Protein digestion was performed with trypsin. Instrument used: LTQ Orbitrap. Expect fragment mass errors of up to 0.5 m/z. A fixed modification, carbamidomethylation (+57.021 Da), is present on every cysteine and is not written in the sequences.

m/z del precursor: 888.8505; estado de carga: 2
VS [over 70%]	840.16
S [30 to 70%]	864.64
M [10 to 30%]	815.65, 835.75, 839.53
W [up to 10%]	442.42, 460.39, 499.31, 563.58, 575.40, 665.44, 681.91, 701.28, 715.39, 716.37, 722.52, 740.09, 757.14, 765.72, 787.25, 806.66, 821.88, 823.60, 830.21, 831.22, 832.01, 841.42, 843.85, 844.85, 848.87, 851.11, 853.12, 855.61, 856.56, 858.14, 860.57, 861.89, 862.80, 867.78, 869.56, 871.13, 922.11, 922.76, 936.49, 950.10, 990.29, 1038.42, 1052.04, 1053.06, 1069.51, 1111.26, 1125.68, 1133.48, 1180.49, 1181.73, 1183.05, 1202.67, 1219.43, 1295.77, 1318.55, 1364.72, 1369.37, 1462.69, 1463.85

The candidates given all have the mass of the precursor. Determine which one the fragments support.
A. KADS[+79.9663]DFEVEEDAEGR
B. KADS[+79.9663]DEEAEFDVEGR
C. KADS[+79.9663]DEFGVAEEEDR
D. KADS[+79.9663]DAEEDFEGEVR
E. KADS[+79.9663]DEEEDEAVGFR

B - KADS[+79.9663]DEEAEFDVEGR.

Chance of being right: 99%
Peak assignments:
460.39 → y4
499.31 → b5-H3PO4
575.40 → y5
722.52 → y6
840.16 → precursor-H3PO4++
855.61 → b7
856.56 → b7 isotope
1038.42 → b9-NH3
1180.49 → y10
1219.43 → b11-H3PO4
1364.72 → y12-H3PO4